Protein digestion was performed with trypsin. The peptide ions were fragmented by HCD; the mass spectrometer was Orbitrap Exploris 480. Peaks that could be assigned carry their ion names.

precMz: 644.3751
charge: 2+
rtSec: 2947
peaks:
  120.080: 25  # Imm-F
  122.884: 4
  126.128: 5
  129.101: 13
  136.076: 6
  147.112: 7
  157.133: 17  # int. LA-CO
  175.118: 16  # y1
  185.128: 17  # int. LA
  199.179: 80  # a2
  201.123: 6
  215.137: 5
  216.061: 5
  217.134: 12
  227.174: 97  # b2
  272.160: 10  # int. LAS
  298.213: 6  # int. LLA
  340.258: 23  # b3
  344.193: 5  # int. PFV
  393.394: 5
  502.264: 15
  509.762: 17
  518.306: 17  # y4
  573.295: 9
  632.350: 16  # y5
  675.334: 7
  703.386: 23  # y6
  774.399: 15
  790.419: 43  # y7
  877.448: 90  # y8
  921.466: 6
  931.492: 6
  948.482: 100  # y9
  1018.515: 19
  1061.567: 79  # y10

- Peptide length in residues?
  Length: 12 residues.

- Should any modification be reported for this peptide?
  No modification to report.

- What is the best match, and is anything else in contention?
  LLLASSANPFVR
Confidence: confident

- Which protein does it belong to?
  Osteoclast-stimulating factor 1 (CELE_Y106G6H.14, Q9U2Z5), residues 165 to 176.